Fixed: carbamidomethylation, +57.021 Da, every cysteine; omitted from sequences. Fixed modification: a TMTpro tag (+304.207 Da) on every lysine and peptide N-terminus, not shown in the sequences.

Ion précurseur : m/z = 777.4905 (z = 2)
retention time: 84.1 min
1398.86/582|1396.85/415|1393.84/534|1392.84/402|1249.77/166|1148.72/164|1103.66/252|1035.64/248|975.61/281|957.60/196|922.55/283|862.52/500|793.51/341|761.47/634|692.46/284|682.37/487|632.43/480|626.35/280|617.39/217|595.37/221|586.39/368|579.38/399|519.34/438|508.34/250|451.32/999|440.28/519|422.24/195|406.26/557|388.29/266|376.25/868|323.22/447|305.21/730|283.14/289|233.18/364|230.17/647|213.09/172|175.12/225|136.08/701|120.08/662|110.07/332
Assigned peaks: 305.21 tag ion; 406.26 b1; 451.32 y1; 519.34 b2; 579.38 y2; 632.43 b3; 692.46 y3; 761.47 b4; 793.51 y4; 862.52 b5; 922.55 y5; 957.60 b6-H2O; 1035.64 y6; 1103.66 b7; 1148.72 y7
Rank 1: TLLETLQK, probability 0.99
Share of listed intensity explained: 40% | Bond coverage: 7 of 7 | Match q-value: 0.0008 | Species: Homo sapiens | Residues the ladder does not order: none

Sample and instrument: Sample source (organism): Homo sapiens. Digestion of the proteins employed trypsin. How were the spectra acquired? On Orbitrap Exploris 480, using HCD.